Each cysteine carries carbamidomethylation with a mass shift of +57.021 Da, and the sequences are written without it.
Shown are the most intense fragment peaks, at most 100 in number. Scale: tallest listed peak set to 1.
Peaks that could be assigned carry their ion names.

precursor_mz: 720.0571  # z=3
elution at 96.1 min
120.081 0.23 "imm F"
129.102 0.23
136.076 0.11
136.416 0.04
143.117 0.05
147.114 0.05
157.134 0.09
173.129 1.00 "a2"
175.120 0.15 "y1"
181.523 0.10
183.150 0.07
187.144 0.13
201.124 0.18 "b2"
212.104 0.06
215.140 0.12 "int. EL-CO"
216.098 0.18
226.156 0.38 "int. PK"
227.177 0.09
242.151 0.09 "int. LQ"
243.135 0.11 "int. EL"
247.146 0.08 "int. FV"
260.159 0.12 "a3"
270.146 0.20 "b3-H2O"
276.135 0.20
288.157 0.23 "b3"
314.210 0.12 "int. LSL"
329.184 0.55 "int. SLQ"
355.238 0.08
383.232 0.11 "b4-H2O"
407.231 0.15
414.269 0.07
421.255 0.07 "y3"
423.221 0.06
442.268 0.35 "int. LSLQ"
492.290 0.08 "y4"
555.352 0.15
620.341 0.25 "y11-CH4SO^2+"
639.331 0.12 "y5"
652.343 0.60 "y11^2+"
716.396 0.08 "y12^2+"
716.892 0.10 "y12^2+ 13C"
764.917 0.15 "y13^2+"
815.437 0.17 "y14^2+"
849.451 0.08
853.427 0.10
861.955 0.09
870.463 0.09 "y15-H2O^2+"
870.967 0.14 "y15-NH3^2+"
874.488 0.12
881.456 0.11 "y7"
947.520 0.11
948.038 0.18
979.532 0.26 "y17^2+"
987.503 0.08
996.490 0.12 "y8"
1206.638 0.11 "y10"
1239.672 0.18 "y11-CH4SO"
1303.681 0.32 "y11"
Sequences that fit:
- SLSLQTPKPPLDELM(ox)AFVR (confidence 99%)
Elemental formula: C97H160N24O29S
Calculated monoisotopic mass: 2157.1504 Da
Explained intensity: 72%
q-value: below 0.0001
Organism: Pisum sativum
Precursor neutral mass: 2157.149 Da
Residues whose order the peaks leave open: S1-L2, L4-Q5, P10-L11, E13-L14, F17-V18

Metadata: The sample material stems from Lathyrus oleraceus. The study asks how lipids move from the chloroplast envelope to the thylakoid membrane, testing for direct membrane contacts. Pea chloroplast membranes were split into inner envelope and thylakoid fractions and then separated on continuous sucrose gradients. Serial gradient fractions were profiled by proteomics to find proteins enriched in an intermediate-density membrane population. The sample: material: chloroplast membrane fraction; extract: sucrose gradient membrane fraction, in-gel tryptic digest. Enzyme used for proteolysis: trypsin. The instrument in this experiment was Orbitrap Eclipse.